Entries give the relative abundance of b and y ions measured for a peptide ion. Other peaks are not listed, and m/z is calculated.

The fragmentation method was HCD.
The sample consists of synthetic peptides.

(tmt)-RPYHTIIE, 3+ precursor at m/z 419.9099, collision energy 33
[
m/z:148.060, y:32, annotation:y1
m/z:261.145, y:20, annotation:y2
m/z:323.697, y:1, annotation:b3^2
m/z:386.271, y:1, annotation:b1
m/z:392.227, y:35, annotation:b4^2
m/z:442.751, y:100, annotation:b5^2
m/z:499.293, y:70, annotation:b6^2
m/z:555.835, y:5, annotation:b7^2
m/z:646.387, y:1, annotation:b3
m/z:783.446, y:2, annotation:b4
m/z:884.494, y:4, annotation:b5
]

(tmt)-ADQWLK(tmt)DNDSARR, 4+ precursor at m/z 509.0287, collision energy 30
[
m/z:245.148, y:100, annotation:y4^2
m/z:359.683, y:80, annotation:y6^2
m/z:416.234, y:20, annotation:b2
m/z:539.960, y:20, annotation:y11^3
m/z:544.293, y:20, annotation:b3
m/z:658.374, y:60, annotation:b7^2
m/z:772.909, y:40, annotation:b9^2
]

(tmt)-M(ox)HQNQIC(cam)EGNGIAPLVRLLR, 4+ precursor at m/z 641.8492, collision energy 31
[
m/z:175.119, y:6, annotation:y1
m/z:321.665, y:7, annotation:b3^2
m/z:377.206, y:2, annotation:b1
m/z:378.687, y:16, annotation:b4^2
m/z:433.800, y:2, annotation:y7^2
m/z:442.716, y:59, annotation:b5^2
m/z:469.319, y:6, annotation:y8^2
m/z:499.258, y:19, annotation:b6^2
m/z:514.265, y:11, annotation:b2
m/z:523.296, y:4, annotation:y14^3
m/z:525.861, y:3, annotation:y9^2
m/z:554.372, y:9, annotation:y10^2
m/z:560.991, y:1, annotation:y15^3
m/z:579.273, y:6, annotation:b7^2
m/z:611.393, y:8, annotation:y11^2
m/z:639.904, y:35, annotation:y12^2
m/z:643.795, y:3, annotation:b8^2
m/z:684.377, y:1, annotation:y18^3
m/z:704.425, y:30, annotation:y13^2
m/z:729.327, y:1, annotation:b10^2
m/z:756.366, y:4, annotation:b4
m/z:757.838, y:2, annotation:b11^2
m/z:784.440, y:100, annotation:y14^2
m/z:840.983, y:34, annotation:y15^2
m/z:866.593, y:1, annotation:y7
m/z:884.425, y:4, annotation:b5
m/z:905.012, y:8, annotation:y16^2
m/z:962.033, y:7, annotation:y17^2
m/z:997.509, y:4, annotation:b6
]

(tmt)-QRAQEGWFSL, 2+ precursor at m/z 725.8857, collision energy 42
[
m/z:132.102, y:33, annotation:y1
m/z:219.134, y:58, annotation:y2
m/z:358.229, y:23, annotation:b1
m/z:421.738, y:43, annotation:b5^2
m/z:450.248, y:100, annotation:b6^2
m/z:514.330, y:15, annotation:b2
m/z:543.288, y:61, annotation:b7^2
m/z:552.282, y:2, annotation:y4
m/z:585.367, y:15, annotation:b3
m/z:616.822, y:22, annotation:b8^2
m/z:660.338, y:9, annotation:b9^2
m/z:713.426, y:8, annotation:b4
m/z:842.468, y:21, annotation:b5
m/z:899.490, y:63, annotation:b6
m/z:1085.569, y:19, annotation:b7
m/z:1093.542, y:3, annotation:y9
]

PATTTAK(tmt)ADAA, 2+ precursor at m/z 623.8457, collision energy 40
[
m/z:161.092, y:5, annotation:y2
m/z:169.097, y:100, annotation:b2
m/z:270.145, y:36, annotation:b3
m/z:371.193, y:6, annotation:b4
m/z:704.414, y:33, annotation:y5
m/z:775.451, y:34, annotation:y6
m/z:876.499, y:33, annotation:y7
m/z:977.547, y:17, annotation:y8
m/z:1078.594, y:21, annotation:y9
m/z:1149.631, y:11, annotation:y10
]